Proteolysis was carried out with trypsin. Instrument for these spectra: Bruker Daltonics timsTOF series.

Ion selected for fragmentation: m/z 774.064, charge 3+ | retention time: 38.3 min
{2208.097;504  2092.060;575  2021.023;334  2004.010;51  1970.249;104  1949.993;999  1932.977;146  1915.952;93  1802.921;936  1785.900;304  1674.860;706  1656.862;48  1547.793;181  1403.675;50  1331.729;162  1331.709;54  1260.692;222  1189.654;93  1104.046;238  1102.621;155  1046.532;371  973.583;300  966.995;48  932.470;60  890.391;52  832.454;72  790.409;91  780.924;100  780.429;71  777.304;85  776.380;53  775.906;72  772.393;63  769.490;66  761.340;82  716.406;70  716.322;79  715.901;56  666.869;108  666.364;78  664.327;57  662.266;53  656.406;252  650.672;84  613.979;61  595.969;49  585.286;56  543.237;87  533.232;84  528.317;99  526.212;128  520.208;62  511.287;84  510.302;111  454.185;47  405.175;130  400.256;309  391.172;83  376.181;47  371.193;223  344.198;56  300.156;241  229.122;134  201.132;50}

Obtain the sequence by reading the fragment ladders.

At charge 3+, a precursor m/z of 774.064 gives a neutral mass of 2319.170 Da.

The y ladder begins at 19.018 (water plus a proton) and is read from the C-terminus:
y(n) 400.256: +381.238 = a gap, left open
y(n) 528.317: +128.061 = Q
y(n) 656.406: +128.089 = K
y(n) 769.490: +113.084 = L/I
y(n) 973.583: +204.093 = a gap that fits F + G (order open)
y(n) 1102.621: +129.038 = E
y(n) 1189.654: +87.033 = S
y(n) 1260.692: +71.038 = A
y(n) 1331.729: +71.037 = A
y(n) 1674.860: +343.131 = a gap, left open
y(n) 1802.921: +128.061 = Q
y(n) 1949.993: +147.072 = F
y(n) 2021.023: +71.030 = A
y(n) 2092.060: +71.037 = A
The last y ion falls 228.12 short of MH+, which corresponds to a gap that fits D + L/I, or E + V (order open)

b series, N-terminal residue first, counted from a proton (1.007):
b2 229.122: +228.115 = a gap that fits D + L/I, or E + V (order open)
b3 300.156: +71.034 = A
b4 371.193: +71.037 = A
b(n) 761.340: +390.147 = a gap, left open
b(n) 890.391: +129.051 = E

Joining the ladders at b 761.340 and y 1674.860: 115.02 = D
Joining the ladders at b 890.391 and y 1331.729: 99.06 = V

Partial sequence: [228.115 Da]AAFQDEVAASE[204.093 Da]LKQ[381.238 Da]. L is written for L/I.

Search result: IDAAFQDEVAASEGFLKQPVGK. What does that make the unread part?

- ID: calculated 228.111, observed 228.115
- GF: calculated 204.090, observed 204.093
- PVGK: calculated 381.238, observed 381.238
Peptide mass: 2319.175 Da (calculated).

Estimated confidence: almost certain
Peak annotations:
- 400.26: y4
- 528.32: y5
- 656.41: y6
- 769.49: y7
- 973.58: y9
- 1102.62: y10
- 1189.65: y11
- 1260.69: y12
- 1331.73: y13
- 666.36: y13++
- 715.90: y14++
- 780.43: y15++
- 1674.86: y16
- 1802.92: y17
- 1949.99: y18
- 2021.02: y19
- 2092.06: y20
- 1046.53: y20++
- 1104.05: y21++
- 229.12: b2
- 300.16: b3
- 371.19: b4
- 761.34: b7
- 890.39: b8
- 511.29: y5-NH3
- 1656.86: y16-H2O
- 1785.90: y17-NH3
- 1932.98: y18-NH3
- 967.00: y18-NH3++
- 2004.01: y19-NH3
- 405.18: int(DAAF)
- 666.87: y13++ isotope
- 716.41: y14++ isotope
- 780.92: y15++ isotope